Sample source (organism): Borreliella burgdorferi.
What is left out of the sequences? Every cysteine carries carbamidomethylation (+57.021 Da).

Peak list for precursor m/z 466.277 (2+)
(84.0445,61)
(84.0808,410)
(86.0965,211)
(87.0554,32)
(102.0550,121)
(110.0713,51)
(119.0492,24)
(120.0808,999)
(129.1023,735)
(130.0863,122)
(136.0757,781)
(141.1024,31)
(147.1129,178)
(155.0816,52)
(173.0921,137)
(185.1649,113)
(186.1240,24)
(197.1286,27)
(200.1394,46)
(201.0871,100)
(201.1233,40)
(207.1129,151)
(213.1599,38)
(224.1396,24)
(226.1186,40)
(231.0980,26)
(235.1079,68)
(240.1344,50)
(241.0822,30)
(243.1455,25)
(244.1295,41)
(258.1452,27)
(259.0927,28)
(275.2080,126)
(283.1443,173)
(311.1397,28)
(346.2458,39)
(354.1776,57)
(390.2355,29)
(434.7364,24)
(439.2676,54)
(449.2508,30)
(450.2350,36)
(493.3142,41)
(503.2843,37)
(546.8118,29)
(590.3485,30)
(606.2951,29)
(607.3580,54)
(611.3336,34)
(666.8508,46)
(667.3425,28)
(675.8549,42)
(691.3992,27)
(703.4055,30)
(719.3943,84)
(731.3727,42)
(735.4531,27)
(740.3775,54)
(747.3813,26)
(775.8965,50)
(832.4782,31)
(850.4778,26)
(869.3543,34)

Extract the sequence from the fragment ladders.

With m/z 466.277 and charge 2+, the precursor has a neutral mass of 930.539 Da.

y ladder (C-terminus first), start = water + proton (19.018):
y1 147.1129: +128.0951 = K
y2 275.2080: +128.0951 = K
y3 390.2355: +115.0275 = a mass that would fit D
y5 590.3485: +200.1130 = tentatively L/I + S, or T + V, order unknown
y6 719.3943: +129.0458 = E
y7 832.4782: +113.0839 = L/I
From the last y ion to the whole peptide (MH+): 99.07 = V

These singly charged ions give only part of the sequence: VLE[200.1130 Da][115.0275 Da]KK. Any L could be I.

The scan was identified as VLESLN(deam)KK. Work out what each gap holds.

200.1130: SL, 200.116 by calculation
115.0275: N(deam), 115.027 by calculation
The whole peptide comes to 930.539 Da, against 930.539 measured.

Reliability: near certain
Assigned peaks:
- imm. E-H2O, 84.0445
- imm. K-NH3, 84.0808
- imm. L/I, 86.0965
- imm. E, 102.0550
- y1-H2O, 129.1023
- y1-NH3, 130.0863
- y1, 147.1129
- a2, 185.1649
- b2, 213.1599
- y2, 275.2080
- y3, 390.2355
- y5, 590.3485
- y6, 719.3943
- y7, 832.4782